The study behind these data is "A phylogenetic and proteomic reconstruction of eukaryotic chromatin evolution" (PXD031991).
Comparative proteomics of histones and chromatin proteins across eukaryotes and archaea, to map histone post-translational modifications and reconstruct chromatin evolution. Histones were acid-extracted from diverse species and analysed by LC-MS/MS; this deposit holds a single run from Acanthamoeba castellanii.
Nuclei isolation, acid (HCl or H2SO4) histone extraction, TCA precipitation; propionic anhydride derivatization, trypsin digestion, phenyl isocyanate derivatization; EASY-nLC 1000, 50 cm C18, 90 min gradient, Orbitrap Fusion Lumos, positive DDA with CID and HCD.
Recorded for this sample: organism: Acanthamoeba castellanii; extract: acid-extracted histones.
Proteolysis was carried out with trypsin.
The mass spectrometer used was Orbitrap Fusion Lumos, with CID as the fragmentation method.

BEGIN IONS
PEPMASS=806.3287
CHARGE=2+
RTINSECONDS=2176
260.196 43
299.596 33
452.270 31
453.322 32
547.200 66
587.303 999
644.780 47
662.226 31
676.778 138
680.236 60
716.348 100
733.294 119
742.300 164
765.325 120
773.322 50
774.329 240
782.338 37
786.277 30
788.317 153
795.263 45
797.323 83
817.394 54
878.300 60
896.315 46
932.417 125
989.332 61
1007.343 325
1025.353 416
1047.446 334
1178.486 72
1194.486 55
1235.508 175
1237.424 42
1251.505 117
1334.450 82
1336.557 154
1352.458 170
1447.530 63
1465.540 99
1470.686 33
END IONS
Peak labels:
260.196  y2
587.303  y5
716.348  y6
817.394  y7
932.417  y8
1047.446  y9
1178.486  y10
1235.508  y11
1336.557  y12
742.300  y13(2+)
680.236  b7
795.263  b8
896.315  b9
1025.353  b10
1237.424  b12
1352.458  b13
1465.540  b14
733.294  y13-18(2+)
547.200  b6-18
662.226  b7-18
878.300  b9-18
1007.343  b10-18
1334.450  b13-18
1447.530  b14-18
774.329  precursor-64(2+)
797.323  precursor-18(2+)
Putative IDs:
* AGM(+15.99)TGMDDTEPDDIK (prob. 0.95)
Modifications: oxidation on M3; Calculated monoisotopic mass: 1610.6440 Da; Precursor error: -0.7 ppm; Intensity explained: 82%; Bonds covered: 12 of 14; Observed mass: 1610.643 Da